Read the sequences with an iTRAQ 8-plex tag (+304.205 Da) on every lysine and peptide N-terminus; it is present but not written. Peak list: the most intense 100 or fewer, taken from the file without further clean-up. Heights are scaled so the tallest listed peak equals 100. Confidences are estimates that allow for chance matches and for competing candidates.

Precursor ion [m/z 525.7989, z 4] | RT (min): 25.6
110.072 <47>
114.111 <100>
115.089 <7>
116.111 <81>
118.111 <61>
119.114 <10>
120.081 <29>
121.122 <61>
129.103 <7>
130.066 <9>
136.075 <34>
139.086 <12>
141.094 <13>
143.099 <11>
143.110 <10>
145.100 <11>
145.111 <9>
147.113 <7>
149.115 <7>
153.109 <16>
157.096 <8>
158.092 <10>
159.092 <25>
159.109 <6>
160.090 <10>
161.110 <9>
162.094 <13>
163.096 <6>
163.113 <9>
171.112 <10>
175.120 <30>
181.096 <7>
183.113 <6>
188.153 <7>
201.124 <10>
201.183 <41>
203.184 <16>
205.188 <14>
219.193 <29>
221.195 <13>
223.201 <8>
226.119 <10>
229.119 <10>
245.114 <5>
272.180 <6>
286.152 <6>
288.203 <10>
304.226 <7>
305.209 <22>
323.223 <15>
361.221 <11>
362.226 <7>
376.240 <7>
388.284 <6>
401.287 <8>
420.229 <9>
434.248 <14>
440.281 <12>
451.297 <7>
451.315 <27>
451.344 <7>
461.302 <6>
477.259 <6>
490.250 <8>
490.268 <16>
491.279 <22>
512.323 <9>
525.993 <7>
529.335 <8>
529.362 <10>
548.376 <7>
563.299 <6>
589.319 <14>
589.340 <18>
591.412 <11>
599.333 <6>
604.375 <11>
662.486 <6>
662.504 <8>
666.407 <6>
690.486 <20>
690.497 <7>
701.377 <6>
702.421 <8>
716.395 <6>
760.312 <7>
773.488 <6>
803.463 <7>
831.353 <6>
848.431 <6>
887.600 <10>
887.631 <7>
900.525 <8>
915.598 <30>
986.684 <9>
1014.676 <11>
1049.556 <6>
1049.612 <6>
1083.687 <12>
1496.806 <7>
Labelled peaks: 175.12 y1 +R, 288.20 y2 +L, 401.29 y3 +L, 529.34 y4 +Q, 666.41 y5 +H, 1496.81 y12, 604.38 b2 +WL, 158.09 y1-NH3, 512.32 y4-NH3, 110.07 imm. H, 136.08 imm. Y, 159.09 imm. W, 114.11 tag reporter, 116.11 tag reporter, 118.11 tag reporter, 119.11 tag reporter, 121.12 tag reporter
Possible sequences:
1. WLYQRPQASHQLLR: almost certain
Modified residues: only the fixed ones
Monoisotopic mass: 2099.1695 Da
Bonds covered: 6 of 13
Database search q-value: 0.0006
Protein: Uroporphyrinogen decarboxylase (UROD, A0ABI7ZV93)
Residues: 180-193
Protein's organism: Felis catus
Order not shown by the fragments: W1-L2, Y3-S9

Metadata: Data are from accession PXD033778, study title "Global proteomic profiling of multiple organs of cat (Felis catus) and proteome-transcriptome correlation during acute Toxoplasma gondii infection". organism=Felis catus. Experimental condition: time: 7 days post-infection. Peptides were generated by digestion with trypsin. The instrument used was TripleTOF 5600.